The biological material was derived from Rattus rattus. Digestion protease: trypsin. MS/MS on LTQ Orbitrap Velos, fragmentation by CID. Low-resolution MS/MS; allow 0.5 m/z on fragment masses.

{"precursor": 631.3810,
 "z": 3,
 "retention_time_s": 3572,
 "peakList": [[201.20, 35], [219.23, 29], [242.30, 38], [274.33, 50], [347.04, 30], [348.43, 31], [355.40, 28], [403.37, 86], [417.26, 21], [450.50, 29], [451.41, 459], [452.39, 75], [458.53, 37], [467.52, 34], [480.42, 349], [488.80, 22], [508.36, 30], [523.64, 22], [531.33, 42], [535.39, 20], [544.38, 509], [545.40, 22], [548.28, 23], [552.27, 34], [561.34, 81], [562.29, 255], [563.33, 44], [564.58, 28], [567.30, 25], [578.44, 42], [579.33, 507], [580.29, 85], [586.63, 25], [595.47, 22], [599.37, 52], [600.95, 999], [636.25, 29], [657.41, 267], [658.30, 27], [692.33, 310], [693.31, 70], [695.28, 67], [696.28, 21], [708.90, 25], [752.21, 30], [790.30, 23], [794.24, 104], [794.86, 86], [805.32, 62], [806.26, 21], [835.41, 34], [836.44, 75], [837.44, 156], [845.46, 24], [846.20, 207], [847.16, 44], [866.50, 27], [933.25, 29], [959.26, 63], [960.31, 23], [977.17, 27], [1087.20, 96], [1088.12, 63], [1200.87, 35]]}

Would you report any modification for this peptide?
Yes. Reportable: an iTRAQ 8-plex tag on the N-terminus and an iTRAQ 8-plex tag on K11.

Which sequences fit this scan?
(itraq8)-TDDPLLQLLQK(itraq8)
How sure: high, 99%
Alternatives: -

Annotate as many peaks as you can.
y1 +K(itraq8) (451.41), y2 +Q (579.33), y3 +L (692.33), y4 +L (805.32), y4^2+ (403.37), y6^2+ +LQ (523.64), b3 +(itraq8)-TDD (636.25), b5 +PL (846.20), b6 +L (959.26), b6^2+ (480.42), b7 +Q (1087.20), b7^2+ (544.38), b8^2+ +L (600.95), b9^2+ +L (657.41), y2-18 (561.34), y2-17 (562.29), y1 isotope (452.39), y2-17 isotope (563.33), y3 isotope (693.31), y4 isotope (806.26), b5 isotope (847.16), b6 isotope (960.31), b7 isotope (1088.12)

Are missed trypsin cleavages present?
Zero missed sites.

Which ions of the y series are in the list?
y1, y2, y3, y4 and y6.